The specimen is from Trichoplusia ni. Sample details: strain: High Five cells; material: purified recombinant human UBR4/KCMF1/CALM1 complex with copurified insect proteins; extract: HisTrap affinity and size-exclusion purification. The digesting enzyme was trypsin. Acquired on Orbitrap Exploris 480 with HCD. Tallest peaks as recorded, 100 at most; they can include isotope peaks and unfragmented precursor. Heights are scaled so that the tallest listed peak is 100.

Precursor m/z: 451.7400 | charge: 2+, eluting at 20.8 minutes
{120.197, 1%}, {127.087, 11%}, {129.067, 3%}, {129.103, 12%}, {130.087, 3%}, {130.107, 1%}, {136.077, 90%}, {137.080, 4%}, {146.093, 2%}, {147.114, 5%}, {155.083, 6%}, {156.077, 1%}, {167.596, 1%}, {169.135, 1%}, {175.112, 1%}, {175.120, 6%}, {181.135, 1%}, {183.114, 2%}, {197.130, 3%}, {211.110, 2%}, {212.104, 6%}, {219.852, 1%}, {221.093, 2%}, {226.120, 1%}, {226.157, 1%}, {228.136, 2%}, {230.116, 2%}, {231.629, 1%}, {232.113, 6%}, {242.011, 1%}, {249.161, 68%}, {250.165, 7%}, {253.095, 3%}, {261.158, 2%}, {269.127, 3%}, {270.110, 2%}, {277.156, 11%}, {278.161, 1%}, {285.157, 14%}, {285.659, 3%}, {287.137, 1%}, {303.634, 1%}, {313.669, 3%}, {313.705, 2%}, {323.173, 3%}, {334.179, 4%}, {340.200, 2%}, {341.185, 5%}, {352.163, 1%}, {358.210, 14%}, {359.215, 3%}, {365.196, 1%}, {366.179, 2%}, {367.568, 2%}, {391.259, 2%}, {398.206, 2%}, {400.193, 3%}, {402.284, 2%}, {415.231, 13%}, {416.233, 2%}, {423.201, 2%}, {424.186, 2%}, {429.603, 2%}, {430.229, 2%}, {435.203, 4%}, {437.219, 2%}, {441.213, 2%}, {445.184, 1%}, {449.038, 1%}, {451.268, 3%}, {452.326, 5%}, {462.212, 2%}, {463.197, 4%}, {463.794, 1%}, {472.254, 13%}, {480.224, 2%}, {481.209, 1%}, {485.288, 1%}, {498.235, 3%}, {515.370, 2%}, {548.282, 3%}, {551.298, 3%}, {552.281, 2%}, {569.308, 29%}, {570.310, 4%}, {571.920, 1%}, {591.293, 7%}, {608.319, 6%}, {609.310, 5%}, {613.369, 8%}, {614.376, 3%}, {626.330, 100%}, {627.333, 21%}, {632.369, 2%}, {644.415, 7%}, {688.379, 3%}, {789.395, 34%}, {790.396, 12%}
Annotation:
147.114: y1
261.158: y2
358.210: y3
415.231: y4
472.254: y5
569.308: y6
285.157: y6^2
626.330: y7
313.669: y7^2
789.395: y8
277.156: b2
334.179: b3
129.103: y1-H2O
130.087: y1-NH3
340.200: y3-H2O
341.185: y3-NH3
398.206: y4-NH3
552.281: y6-NH3
249.161: a2
127.087: internal GP-CO
155.083: internal GP
212.104: internal PN
221.093: internal YG
269.127: internal GPN
423.201: internal PGGPN
136.077: Imm-Y
130.107: y1-H2O isotope
137.080: Imm-Y isotope
250.165: a2 isotope
278.161: b2 isotope
285.659: y6^2 isotope
359.215: y3 isotope
416.233: y4 isotope
570.310: y6 isotope
627.333: y7 isotope
790.396: y8 isotope
Ranking:
1) LYGPGGPNK (99%)
Modifications: none; Formula: C41H63N11O12; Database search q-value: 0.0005; Source protein: Nucleobindin-2 isoform X1 (LOC113493950, A0A7E5VHL9); Protein positions: 265-273; Taxon: Trichoplusia ni; Measured neutral mass: 901.465 Da